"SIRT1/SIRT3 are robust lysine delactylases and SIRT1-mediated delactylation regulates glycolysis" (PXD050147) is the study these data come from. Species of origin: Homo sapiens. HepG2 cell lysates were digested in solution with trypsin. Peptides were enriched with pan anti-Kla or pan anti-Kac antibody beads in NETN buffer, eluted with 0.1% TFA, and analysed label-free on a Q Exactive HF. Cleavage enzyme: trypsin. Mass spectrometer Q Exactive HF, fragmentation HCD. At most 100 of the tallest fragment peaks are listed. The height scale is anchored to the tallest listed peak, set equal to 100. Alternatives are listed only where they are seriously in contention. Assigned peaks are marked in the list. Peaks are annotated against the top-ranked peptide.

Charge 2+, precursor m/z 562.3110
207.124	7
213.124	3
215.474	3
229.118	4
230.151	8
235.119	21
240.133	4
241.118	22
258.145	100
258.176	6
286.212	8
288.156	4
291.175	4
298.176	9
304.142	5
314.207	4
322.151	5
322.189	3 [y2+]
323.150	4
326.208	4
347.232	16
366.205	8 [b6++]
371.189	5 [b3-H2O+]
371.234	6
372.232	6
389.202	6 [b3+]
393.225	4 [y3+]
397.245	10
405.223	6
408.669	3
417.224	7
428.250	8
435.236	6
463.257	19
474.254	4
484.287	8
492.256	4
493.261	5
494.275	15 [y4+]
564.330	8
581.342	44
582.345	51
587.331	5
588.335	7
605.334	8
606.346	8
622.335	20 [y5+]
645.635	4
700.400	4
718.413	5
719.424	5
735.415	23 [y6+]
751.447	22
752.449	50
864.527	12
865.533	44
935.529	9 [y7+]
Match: TSK(+72.02)LQTAFR (40%)
Precursor neutral mass: 1122.607 Da